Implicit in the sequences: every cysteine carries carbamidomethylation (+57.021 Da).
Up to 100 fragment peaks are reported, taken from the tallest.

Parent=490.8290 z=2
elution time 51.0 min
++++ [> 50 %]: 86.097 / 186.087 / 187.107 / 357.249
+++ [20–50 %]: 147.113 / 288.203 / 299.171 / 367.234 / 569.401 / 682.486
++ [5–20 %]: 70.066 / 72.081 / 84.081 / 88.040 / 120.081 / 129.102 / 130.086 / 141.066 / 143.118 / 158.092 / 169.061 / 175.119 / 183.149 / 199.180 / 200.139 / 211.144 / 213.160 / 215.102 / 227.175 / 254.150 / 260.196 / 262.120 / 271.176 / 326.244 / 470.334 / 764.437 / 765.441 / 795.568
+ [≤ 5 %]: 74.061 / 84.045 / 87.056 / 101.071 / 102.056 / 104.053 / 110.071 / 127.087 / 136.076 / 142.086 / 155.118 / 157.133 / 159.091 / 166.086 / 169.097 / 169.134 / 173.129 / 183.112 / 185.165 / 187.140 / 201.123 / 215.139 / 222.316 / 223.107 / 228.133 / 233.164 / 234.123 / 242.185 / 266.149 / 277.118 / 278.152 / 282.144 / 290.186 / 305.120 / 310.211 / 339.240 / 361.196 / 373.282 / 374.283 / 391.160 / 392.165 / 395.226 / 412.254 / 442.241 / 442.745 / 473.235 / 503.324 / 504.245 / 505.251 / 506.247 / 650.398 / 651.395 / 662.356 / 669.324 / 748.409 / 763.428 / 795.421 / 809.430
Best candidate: ANIIVIPLK - secure, 99%
Error: +0.5 ppm
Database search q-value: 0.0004
Residues the ladder does not order: A1-N2
Assignments:
P immonium: 70.066
V immonium: 72.081
K-NH3 immonium: 84.081
L/I immonium: 86.097
N immonium: 87.056
y1-H2O: 129.102
y1-NH3: 130.086
y1: 147.113
a2: 158.092
b2-NH3: 169.061
int. IP-CO: 183.149
int. IV-CO: 185.165
b2: 186.087
int. II-CO: 199.180
int. NI-CO: 200.139
int. IP: 211.144
int. IV: 213.160
int. II: 227.175
int. NI: 228.133
y2-H2O: 242.185
y2: 260.196
a3: 271.176
b3-NH3: 282.144
b3: 299.171
int. VIP: 310.211
int. IIV: 326.244
y3-H2O: 339.240
y3: 357.249
b4-NH3: 395.226
b4: 412.254
y4: 470.334
y5: 569.401
y6: 682.486
y7: 795.568

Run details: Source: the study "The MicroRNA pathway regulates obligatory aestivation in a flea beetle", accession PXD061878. Taxonomy: Psylliodes chrysocephalus. Digestion protease: trypsin. Instrument: Q Exactive, HCD.